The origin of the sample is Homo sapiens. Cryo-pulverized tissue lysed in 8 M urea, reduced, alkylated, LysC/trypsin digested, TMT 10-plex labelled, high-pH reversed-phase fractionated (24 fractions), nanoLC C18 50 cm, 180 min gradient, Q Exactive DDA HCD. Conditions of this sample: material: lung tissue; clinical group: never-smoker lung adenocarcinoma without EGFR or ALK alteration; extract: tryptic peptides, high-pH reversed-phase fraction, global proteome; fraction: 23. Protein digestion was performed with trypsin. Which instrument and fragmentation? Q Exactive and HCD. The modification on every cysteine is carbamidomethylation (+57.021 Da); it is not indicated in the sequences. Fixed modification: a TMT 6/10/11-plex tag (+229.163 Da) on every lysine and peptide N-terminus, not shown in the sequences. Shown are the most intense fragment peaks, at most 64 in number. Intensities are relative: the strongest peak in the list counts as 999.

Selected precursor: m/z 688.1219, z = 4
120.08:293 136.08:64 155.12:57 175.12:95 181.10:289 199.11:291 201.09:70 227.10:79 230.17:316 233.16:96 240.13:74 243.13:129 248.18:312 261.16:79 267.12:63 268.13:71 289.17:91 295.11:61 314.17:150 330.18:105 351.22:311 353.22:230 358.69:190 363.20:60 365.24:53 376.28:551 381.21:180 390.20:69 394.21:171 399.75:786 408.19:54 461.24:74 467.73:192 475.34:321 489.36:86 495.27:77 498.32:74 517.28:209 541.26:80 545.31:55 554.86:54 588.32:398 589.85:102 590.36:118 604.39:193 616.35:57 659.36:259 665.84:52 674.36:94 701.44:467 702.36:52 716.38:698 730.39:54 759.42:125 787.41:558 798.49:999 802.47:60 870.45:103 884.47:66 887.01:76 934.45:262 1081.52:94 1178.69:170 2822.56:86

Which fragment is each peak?
120.08 [Imm-F], 199.11 [int(PE-CO)], 201.09 [int(EA)], 227.10 [int(PE)], 230.17 [tag ion], 233.16 [int(FL-CO)], 243.13 [int(LE)], 261.16 [int(FL)], 267.12 [int(M[+15.9949]F-CO)], 295.11 [int(M[+15.9949]F)], 314.17 [int(LEA)], 351.22 [y4²⁺], 376.28 [y1], 390.20 [int(FLE)], 399.75 [y5²⁺], 408.19 [int(M[+15.9949]FL)], 461.24 [int(FLEA)], 475.34 [y2], 517.28 [b3], 588.32 [b4], 604.39 [y3], 659.36 [b5], 701.44 [y4], 716.38 [b6], 759.42 [a7], 787.41 [b7], 798.49 [y5], 870.45 [b8-CH4SO], 934.45 [b8], 1081.52 [b9], 1178.69 [y9-CH4SO]

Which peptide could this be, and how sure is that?
#1 GTEAAGAM[+15.9949]FLEAIPM[+15.9949]SIPPEVK | 0.99

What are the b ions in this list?
b3, b4, b5, b6, b7, b8 and b9.